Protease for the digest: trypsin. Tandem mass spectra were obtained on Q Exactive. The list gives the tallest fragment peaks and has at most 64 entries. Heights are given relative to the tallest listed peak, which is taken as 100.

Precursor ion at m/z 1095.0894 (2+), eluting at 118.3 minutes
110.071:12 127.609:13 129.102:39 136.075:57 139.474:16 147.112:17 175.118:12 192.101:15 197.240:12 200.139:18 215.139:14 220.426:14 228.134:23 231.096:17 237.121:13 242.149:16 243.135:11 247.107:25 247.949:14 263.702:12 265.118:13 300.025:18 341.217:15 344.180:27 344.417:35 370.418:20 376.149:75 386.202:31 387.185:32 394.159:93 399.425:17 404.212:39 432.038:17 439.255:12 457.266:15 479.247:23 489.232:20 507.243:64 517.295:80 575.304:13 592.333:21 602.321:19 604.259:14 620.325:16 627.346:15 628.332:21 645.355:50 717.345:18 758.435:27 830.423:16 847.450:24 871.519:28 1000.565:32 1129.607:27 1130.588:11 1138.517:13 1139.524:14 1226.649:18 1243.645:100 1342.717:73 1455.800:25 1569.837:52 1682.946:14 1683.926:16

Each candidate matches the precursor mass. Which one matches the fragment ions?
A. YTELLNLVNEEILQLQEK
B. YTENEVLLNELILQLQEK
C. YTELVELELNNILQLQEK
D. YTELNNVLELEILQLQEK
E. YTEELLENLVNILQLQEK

A fits best. In terms of matched b and y ions, the counts are 17 for A, 8 for B, 10 for C, 11 for D and 8 for E.

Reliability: high, 99%
Identified fragments: 129.102 (y1-18), 136.075 (immonium Y), 147.112 (y1), 200.139 (internal-LN-28), 215.139 (internal-EL-28), 228.134 (internal-LN), 231.096 (internal-TE), 237.121 (a2), 242.149 (internal-LQ), 243.135 (internal-EL), 247.107 (b2-18), 265.118 (b2), 341.217 (internal-LLN), 344.180 (internal-TEL), 376.149 (b3-18), 386.202 (y3-18), 387.185 (y3-17), 394.159 (b3), 404.212 (y3), 457.266 (internal-TELL), 479.247 (a4), 489.232 (b4-18), 507.243 (b4), 517.295 (y4), 592.333 (a5), 602.321 (b5-18), 620.325 (b5), 627.346 (y5-18), 628.332 (y5-17), 645.355 (y5), 717.345 (b6-17), 758.435 (y6), 830.423 (b7-17), 847.450 (b7), 871.519 (y7), 1000.565 (y8), 1129.607 (y9), 1243.645 (y10), 1342.717 (y11), 1455.800 (y12), 1569.837 (y13)